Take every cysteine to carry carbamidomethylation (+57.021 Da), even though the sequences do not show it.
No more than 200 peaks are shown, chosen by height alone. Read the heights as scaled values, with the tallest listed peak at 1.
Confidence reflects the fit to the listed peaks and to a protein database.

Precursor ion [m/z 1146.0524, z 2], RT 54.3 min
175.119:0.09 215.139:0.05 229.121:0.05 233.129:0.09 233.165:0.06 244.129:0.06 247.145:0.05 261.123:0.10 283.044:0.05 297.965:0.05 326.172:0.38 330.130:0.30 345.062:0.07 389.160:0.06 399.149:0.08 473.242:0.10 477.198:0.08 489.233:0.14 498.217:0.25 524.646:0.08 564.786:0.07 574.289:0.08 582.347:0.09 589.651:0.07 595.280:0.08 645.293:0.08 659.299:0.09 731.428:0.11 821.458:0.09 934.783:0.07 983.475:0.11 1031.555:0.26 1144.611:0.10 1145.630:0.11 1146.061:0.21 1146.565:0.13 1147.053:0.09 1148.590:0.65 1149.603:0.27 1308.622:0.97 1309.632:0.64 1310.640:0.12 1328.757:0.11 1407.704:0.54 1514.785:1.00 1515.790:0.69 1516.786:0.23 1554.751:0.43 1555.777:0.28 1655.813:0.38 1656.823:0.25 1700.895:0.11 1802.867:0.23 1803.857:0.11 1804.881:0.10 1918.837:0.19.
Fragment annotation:
175.119 y1+ +R
595.280 y5+
821.458 y7+ +II
1148.590 y10+ +PTE
1308.622 y11+ +C
1407.704 y12+ +V
1554.751 y13+ +F
1655.813 y14+ +T
1802.867 y15+ +F
261.123 b2+ +YP
489.233 b4+ +LD
983.475 b8+
233.129 a2+
1146.061 prec++
247.145 int FV
326.172 int PLD
574.289 int PLDFT
1146.565 prec++ isotope
1149.603 y10+ isotope
1309.632 y11+ isotope
1310.640 y11+ 2nd isotope
1656.823 y14+ isotope
1803.857 y15+ isotope
Best hit: YPLDFTFVCPTEIIAFSN[+0.9840]R
Conf.: very high, 99%
Alternative assignments: -
Molecular formula: C107H155N23O31S; Calculated mass: 2290.0980 Da

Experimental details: Sample: Homo sapiens. Sample details: run type: fraction series; strain: Hep3B; material: cells; health: hepatocellular carcinoma; method: Q Exactive, data-dependent LC-MS/MS; fraction: fraction 15. Fragmentation was done with HCD.